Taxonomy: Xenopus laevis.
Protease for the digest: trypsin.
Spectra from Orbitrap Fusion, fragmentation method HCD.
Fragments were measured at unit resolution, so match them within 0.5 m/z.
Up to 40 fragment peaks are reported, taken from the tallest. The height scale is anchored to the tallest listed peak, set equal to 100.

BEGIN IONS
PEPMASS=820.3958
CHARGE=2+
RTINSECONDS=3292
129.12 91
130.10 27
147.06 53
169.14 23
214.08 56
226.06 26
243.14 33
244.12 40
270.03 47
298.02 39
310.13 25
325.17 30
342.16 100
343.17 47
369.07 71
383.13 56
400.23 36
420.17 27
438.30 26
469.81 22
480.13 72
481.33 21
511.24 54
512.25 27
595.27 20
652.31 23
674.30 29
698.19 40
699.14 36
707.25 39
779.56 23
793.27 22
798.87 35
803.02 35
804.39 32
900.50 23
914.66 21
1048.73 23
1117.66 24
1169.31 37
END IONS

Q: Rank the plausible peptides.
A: {"VNQIGTVTESLEAC[+47.9847]K": "90%"}

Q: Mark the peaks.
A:
| m/z | ion |
|---|---|
| 129.12 | y1-H2O |
| 147.06 | y1 |
| 214.08 | b2 |
| 298.02 | y2 |
| 325.17 | b3-NH3 |
| 342.16 | b3 |
| 369.07 | y3 |
| 438.30 | b4-NH3 |
| 480.13 | y4-H2O |
| 481.33 | y4-H2O isotope |
| 512.25 | b5 |
| 595.27 | b6-H2O |
| 698.19 | y6 |

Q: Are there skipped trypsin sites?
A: No missed cleavages.

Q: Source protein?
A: Alpha-enolase (eno1, P08734), residues 344 to 358 (shared; other genes: 3).

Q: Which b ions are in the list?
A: b2, b3 and b5.

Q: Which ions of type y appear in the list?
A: y1, y2, y3 and y6.